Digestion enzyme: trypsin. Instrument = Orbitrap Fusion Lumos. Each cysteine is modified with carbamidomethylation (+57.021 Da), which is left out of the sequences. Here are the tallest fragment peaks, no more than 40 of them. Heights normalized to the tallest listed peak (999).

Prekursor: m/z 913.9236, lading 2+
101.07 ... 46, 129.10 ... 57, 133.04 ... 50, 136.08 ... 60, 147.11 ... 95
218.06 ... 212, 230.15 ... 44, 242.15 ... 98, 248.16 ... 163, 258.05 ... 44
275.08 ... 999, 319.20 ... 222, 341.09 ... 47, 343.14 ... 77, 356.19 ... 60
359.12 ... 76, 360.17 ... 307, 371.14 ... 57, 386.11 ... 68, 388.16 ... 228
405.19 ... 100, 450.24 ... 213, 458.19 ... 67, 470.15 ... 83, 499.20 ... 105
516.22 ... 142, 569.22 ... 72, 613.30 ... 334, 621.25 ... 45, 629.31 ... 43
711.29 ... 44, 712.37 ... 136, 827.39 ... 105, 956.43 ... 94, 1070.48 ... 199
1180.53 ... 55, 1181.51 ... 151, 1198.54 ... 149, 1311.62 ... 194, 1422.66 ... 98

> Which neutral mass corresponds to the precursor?
Result 1825.833 Da; calc: (m/z − 1.00728) × 2.

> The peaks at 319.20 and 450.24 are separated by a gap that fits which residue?
A gap of 131.04 fits methionine (M), residue mass 131.04.

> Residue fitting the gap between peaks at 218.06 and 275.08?
They sit 57.02 apart, and that matches glycine (G) (residue mass 57.02).

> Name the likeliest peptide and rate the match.
CGGLQLQNEDVYMATK, almost certain

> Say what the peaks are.
275.08: b_3, 613.30: y_5, 360.17: a_4, 388.16: b_4, 319.20: y_3, 450.24: y_4, 218.06: b_2, 1070.48: y_9, 1311.62: y_11, 248.16: y_2, 1181.51: y_10-17, 1198.54: y_10, 516.22: b_5, 712.37: y_6, 499.20: b_5-17, 827.39: y_7, 242.15: int(LQ), 1422.66: y_12-17, 147.11: y_1, 359.12: int(NED), 458.19: int(NEDV), 136.08: Y immonium, 356.19: int(LQN), 129.10: y_1-18, 1180.53: y_10-18, 133.04: a_1, 101.07: Q immonium, 230.15: y_2-18, 629.31: b_6

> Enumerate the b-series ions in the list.
b2, b3, b4, b5 and b6.

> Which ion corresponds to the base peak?
Ion: b_3. m/z: 275.08. Corresponds to the first 3 residues (CGG), charge 1+.

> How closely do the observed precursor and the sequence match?
The calculated m/z comes out at 913.9242, for an error of -0.7 ppm.